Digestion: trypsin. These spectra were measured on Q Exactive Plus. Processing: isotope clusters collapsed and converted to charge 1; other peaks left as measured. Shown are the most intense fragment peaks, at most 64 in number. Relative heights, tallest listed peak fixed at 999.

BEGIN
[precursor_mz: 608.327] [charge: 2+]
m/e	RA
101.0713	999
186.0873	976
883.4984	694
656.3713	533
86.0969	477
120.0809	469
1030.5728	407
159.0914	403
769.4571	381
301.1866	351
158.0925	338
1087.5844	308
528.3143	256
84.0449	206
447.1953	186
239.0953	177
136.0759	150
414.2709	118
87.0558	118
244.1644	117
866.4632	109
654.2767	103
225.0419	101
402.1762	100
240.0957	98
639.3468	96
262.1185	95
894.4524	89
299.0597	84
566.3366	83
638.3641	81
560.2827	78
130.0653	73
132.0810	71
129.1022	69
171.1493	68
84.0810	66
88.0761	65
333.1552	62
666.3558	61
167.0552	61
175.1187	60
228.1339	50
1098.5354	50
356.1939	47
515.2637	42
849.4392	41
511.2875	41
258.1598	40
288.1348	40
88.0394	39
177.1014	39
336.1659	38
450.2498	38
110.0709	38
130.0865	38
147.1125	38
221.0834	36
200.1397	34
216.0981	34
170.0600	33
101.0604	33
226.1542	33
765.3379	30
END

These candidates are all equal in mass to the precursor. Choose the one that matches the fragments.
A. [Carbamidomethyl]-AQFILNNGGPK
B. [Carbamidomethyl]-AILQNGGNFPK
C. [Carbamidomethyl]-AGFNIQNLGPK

Best fit: C
Counting the matched b and y ions gives 4 for A, 3 for B and 14 for C.

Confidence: 85%
Explained peaks: 147.1125 y1 | 244.1644 y2 | 301.1866 y3 | 414.2709 y4 | 528.3143 y5 | 656.3713 y6 | 769.4571 y7 | 883.4984 y8 | 1030.5728 y9 | 1087.5844 y10 | 186.0873 b2 | 333.1552 b3 | 447.1953 b4 | 560.2827 b5 | 129.1022 y1-H2O | 130.0865 y1-NH3 | 226.1542 y2-H2O | 511.2875 y5-NH3 | 639.3468 y6-NH3 | 101.0713 a1 | 158.0925 a2 | 200.1397 internal-NI-CO | 228.1339 internal-NI | 262.1185 internal-FN | 356.1939 internal-NIQ | 84.0449 immonium Q-NH3 | 84.0810 immonium K-NH3 | 86.0969 immonium L/I | 87.0558 immonium N | 120.0809 immonium F